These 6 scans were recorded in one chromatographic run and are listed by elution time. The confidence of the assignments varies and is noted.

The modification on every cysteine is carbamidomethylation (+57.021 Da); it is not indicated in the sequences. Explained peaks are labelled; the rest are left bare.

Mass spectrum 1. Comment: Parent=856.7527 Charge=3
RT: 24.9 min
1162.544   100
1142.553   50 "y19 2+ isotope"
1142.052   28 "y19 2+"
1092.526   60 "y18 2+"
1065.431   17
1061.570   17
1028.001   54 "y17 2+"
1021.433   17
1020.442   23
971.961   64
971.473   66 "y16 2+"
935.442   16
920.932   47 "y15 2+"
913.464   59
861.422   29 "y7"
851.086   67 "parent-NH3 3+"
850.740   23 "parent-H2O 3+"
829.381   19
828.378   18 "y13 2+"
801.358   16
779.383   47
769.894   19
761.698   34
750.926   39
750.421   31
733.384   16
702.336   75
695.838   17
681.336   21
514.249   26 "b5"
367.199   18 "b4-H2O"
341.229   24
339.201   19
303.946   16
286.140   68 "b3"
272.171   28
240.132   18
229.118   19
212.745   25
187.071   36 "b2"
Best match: EGVVEITGKHEERQDEHGYISR (90%)
Elemental formula: C108H170N34O39
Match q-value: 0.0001
Source protein: Heat shock protein beta-1 (Hspb1, P14602)
Protein positions: 119-140
Stretches of unproven order: E1-G2, G8-K9, H10-D15, E16-R22

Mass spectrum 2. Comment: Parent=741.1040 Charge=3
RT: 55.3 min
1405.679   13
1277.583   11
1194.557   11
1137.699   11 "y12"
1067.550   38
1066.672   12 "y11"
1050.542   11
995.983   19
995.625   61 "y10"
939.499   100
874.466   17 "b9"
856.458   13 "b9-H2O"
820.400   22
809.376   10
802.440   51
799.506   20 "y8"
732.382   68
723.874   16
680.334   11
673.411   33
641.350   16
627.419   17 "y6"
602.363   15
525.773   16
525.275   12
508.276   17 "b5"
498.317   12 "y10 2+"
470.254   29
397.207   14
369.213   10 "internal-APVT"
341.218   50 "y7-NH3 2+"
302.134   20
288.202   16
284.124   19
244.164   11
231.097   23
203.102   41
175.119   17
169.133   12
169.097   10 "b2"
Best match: APPIEPAPTPIAAPVTAPVVGKK (90%)
Elemental formula: C104H173N25O28
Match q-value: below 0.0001
Source protein: Titin (Ttn, A2ASS6)
Protein positions: 12824-12846
Stretches of unproven order: A1-P2, P3-E5, P6-T9, P10-I11, P14-V15, T16-A17, P18-K23

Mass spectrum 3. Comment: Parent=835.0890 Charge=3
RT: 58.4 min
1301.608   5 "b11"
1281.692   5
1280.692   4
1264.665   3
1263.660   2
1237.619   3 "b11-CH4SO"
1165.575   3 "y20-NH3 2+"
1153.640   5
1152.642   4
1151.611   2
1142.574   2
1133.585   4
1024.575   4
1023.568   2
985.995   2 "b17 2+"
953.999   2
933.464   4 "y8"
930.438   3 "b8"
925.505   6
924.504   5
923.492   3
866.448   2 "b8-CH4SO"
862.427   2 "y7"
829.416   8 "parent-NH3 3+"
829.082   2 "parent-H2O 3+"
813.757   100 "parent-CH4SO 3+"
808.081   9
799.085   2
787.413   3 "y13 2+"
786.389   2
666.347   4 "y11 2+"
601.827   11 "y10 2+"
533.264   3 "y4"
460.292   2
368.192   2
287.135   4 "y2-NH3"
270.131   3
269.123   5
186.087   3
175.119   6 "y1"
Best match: RANLM(ox)QAEIEELRASLEQTER (90%)
Elemental formula: C102H175N33O38S
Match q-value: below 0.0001
Source protein: Myosin-4 (Myh4, Q5SX39)
Protein positions: 1681-1701
Stretches of unproven order: R1-E8, I9-E10, L12-R13, S15-E17, Q18-E20

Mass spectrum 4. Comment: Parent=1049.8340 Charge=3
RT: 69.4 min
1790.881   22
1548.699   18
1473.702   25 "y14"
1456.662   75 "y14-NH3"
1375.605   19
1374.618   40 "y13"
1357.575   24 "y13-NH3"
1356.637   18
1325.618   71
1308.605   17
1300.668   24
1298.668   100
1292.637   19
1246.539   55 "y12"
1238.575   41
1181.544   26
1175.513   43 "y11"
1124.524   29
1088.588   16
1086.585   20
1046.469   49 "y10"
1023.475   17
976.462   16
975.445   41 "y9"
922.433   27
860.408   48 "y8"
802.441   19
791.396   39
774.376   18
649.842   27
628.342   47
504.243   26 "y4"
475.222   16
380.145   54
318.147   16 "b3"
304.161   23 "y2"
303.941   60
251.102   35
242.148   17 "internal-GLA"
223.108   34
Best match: M(ox)VALM(ox)QEKNDLQLQVQAEADGLADAEER (90%)
Elemental formula: C129H215N37O50S2
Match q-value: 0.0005
Source protein: Myosin-4 (Myh4, Q5SX39)
Protein positions: 881-908
Stretches of unproven order: M1-A3, L4-Q14, G21-D24, A25-E26, E27-R28

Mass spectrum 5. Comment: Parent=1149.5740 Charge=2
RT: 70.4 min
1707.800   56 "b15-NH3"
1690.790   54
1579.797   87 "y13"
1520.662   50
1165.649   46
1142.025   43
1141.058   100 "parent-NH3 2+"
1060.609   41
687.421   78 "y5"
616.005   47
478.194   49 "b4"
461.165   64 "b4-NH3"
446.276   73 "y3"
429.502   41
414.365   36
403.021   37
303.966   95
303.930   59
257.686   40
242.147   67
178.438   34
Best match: QAYDLQSDNVYKADLQWLK (60%)

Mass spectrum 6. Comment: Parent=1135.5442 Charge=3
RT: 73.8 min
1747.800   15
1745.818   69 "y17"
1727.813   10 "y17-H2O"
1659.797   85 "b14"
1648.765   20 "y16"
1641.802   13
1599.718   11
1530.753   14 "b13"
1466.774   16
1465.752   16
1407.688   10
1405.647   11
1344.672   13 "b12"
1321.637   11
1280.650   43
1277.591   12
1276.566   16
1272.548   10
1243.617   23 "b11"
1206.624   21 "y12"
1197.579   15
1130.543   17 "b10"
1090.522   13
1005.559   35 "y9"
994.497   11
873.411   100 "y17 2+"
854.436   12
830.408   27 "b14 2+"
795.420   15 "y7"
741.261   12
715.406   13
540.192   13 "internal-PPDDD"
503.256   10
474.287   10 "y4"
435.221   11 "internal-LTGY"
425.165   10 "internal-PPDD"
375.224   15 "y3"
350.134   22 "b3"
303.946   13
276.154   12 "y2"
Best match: FSDITKDSVHLTWEPPDDDGGSPLTGYVVEK (90%)
Elemental formula: C152H226N36O53
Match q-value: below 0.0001
Source protein: Titin (Ttn, A2ASS6)
Protein positions: 15285-15315
Stretches of unproven order: F1-D3, I4-H10, P16-D19, G20-S22, P23-L24, T25-Y27, E30-K31

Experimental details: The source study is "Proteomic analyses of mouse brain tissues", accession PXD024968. organism=Mus musculus. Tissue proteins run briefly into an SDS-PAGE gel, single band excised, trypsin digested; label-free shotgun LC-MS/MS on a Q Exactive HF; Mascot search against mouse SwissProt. The protein sample was treated with trypsin for digestion. Mass spectrometer Q Exactive HF, fragmentation HCD.